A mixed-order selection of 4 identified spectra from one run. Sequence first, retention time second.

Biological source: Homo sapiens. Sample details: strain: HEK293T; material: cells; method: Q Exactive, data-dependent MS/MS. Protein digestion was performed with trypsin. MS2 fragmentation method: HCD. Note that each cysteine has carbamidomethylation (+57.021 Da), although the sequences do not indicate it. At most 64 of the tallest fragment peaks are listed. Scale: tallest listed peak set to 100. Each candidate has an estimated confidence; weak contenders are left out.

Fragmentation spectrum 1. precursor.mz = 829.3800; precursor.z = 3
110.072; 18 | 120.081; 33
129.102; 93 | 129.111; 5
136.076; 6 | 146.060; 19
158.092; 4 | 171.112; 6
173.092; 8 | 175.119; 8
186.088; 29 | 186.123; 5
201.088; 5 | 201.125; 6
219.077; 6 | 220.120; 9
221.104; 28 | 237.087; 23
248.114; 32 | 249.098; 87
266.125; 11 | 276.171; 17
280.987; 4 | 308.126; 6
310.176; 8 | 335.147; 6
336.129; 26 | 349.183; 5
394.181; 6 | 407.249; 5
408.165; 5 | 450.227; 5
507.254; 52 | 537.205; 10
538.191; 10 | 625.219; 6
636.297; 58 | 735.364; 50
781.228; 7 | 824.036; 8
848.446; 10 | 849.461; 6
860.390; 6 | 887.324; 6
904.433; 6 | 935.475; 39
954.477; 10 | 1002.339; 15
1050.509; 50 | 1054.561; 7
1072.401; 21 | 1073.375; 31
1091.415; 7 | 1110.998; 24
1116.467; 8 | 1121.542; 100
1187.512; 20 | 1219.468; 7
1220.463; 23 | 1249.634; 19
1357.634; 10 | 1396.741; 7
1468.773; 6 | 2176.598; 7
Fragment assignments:
175.119  y1+ +R
349.183  y3+ +SS
450.227  y4+ +T
507.254  y5+ +G
636.297  y6+ +E
735.364  y7+ +V
848.446  y8+ +L
935.475  y9+ +S
1050.509  y10+ +D
1121.542  y11+ +A
1249.634  y12+ +K
1110.998  y21++
266.125  b2+ +QH
158.092  y1-NH3+
248.114  b2-H2O+
249.098  b2-NH3+
335.147  b3-H2O+
336.129  b3-NH3+
537.205  b5-H2O+
538.191  b5-NH3+
625.219  b6-NH3+
887.324  b8-NH3+
1002.339  b9-NH3+
1072.401  b10-H2O+
1073.375  b10-NH3+
1219.468  b11-H2O+
201.125  internal-SL
276.171  internal-FK
110.072  Imm-H
120.081  Imm-F
Proposed peptide: QHSSDSFDDAFKADSLVEGTSSR (prob. 90%)
RT (min): 146.0

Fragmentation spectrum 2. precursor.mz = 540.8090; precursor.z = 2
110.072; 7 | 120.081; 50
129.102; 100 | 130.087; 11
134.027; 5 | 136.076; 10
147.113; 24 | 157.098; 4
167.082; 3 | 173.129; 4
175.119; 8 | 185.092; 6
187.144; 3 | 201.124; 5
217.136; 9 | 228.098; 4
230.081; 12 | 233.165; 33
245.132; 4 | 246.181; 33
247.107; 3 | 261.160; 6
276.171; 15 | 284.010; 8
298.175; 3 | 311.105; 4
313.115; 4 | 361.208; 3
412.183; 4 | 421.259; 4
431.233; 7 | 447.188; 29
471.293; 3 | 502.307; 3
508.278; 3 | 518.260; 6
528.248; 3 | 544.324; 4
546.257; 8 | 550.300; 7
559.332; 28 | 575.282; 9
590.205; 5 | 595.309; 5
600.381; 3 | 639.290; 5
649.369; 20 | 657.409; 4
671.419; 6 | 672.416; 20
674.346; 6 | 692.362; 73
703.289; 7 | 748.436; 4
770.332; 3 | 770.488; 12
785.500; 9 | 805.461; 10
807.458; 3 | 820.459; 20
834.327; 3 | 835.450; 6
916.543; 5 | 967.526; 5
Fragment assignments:
147.113  y1+ +K
246.181  y2+ +V
361.208  y3+ +D
508.278  y4+ +F
595.309  y5+ +S
692.362  y6+ +P
820.459  y7+ +K
967.526  y8+ +F
261.160  b2+ +LF
129.102  y1-H2O+
130.087  y1-NH3+
674.346  y6-H2O+
233.165  a2+
447.188  internal-PSFD
546.257  internal-PSFDV
120.081  Imm-F
Proposed peptide: LFKPSFDVK (prob. 99%)
RT (min): 121.0

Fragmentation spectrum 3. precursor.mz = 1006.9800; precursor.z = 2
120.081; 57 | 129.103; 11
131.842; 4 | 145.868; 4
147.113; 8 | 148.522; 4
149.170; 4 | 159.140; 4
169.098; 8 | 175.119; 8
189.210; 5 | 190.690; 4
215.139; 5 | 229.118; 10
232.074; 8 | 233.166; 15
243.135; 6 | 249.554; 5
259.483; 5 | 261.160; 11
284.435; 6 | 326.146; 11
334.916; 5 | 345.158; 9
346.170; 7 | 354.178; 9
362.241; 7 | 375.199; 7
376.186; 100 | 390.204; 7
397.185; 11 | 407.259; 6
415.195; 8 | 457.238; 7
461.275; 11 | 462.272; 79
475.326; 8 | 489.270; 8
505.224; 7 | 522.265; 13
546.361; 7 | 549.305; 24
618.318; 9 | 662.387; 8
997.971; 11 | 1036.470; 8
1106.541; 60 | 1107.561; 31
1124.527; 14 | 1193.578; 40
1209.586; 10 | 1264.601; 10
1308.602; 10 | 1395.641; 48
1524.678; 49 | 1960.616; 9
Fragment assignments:
147.113  y1+ +K
362.241  y3+ +SK
475.326  y4+ +L
546.361  y5+ +A
1106.541  y10+
1193.578  y11+ +S
1308.602  y12+ +D
1395.641  y13+ +S
1524.678  y14+ +E
229.118  b2+ +LD
376.186  b3+ +F
489.270  b4+ +I
618.318  b5+ +E
129.103  y1-H2O+
461.275  a4+
997.971  prec-H2O++
215.139  internal-IE-CO
233.166  internal-FI-CO
243.135  internal-IE
261.160  internal-FI
390.204  internal-FIE
120.081  Imm-F
Proposed peptide: LDFIESDSPCSSEALSKK (prob. 99%)
RT (min): 123.1

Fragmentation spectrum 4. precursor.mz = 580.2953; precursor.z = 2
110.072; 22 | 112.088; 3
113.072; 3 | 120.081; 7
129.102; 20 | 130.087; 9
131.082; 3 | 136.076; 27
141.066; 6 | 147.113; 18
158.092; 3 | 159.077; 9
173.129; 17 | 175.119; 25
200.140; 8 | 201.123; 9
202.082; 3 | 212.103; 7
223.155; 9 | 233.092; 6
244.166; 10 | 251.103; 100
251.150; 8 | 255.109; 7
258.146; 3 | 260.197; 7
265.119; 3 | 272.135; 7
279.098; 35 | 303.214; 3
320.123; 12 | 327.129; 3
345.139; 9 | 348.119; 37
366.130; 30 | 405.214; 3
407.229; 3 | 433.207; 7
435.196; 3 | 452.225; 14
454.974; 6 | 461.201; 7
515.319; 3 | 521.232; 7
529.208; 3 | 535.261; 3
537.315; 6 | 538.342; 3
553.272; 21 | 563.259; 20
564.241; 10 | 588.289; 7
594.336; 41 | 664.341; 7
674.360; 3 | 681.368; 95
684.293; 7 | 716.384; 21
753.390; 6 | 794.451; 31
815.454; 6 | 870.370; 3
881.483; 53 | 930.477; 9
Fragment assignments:
147.113  y1+ +K
303.214  y2+ +R
537.315  y4+ +AY
594.336  y5+ +G
681.368  y6+ +S
794.451  y7+ +L
881.483  y8+ +S
279.098  b2+ +DY
366.130  b3+ +S
129.102  y1-H2O+
130.087  y1-NH3+
664.341  y6-NH3+
348.119  b3-H2O+
461.201  b4-H2O+
251.103  a2+
173.129  internal-SL-CO
201.123  internal-SL
258.146  internal-LSG
112.088  Imm-R-NH3
136.076  Imm-Y
Proposed peptide: DYSLSGAYRK (prob. 90%)
RT (min): 66.5